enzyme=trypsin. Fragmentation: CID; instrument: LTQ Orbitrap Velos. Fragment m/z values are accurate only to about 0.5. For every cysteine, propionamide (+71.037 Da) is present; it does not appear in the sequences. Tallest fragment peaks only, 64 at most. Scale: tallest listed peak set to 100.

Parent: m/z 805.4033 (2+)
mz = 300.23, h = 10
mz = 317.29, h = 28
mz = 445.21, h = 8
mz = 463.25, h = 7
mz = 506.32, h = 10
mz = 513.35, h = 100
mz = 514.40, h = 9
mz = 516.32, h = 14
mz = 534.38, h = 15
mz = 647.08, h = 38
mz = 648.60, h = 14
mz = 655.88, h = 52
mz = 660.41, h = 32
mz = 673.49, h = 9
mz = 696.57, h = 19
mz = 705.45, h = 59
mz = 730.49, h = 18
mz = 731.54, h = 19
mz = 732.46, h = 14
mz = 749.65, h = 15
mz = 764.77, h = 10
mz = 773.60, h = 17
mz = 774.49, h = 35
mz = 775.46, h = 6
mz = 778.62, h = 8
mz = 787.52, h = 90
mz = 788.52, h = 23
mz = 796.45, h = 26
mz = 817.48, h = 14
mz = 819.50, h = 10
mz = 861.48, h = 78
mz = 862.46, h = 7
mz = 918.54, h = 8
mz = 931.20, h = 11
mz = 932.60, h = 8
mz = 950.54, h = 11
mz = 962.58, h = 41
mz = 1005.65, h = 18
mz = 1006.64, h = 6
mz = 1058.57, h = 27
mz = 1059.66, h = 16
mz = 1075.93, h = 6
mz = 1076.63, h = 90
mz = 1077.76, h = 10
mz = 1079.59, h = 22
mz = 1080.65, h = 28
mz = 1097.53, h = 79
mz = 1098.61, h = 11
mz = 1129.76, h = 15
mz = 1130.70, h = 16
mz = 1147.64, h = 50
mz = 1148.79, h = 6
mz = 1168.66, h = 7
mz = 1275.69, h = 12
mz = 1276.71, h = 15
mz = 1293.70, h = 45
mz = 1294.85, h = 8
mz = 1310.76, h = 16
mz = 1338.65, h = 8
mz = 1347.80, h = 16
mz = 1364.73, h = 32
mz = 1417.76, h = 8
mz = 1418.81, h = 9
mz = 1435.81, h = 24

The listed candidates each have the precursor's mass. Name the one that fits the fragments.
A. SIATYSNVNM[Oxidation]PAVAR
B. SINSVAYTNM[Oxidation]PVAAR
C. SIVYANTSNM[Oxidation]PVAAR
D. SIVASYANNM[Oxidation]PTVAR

The answer is C. Compare the matched b and y ions: 9 for A, 11 for B, 21 for C and 7 for D.

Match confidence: firm, 99%
Fragment matches:
317.29 → y3
513.35 → y5
660.41 → y6
774.49 → y7
861.48 → y8
962.58 → y9
1076.63 → y10
1147.64 → y11
1310.76 → y12
655.88 → y12²⁺
705.45 → y13²⁺
300.23 → b3
463.25 → b4
534.38 → b5
950.54 → b9
1097.53 → b10
1293.70 → b12
1364.73 → b13
1435.81 → b14
1058.57 → y10-H2O
647.08 → y12-H2O²⁺
696.57 → y13-H2O²⁺
516.32 → b5-H2O
731.54 → b7-H2O
819.50 → b8-NH3
932.60 → b9-H2O
1079.59 → b10-H2O
1275.69 → b12-H2O
1276.71 → b12-NH3
1347.80 → b13-NH3
1417.76 → b14-H2O
1418.81 → b14-NH3
506.32 → a5
796.45 → prec-H2O²⁺
514.40 → y5 iso1
775.46 → y7 iso1
862.46 → y8 iso1
1059.66 → y10-H2O iso1
1077.76 → y10 iso1
1098.61 → b10 iso1
1148.79 → y11 iso1
1294.85 → b12 iso1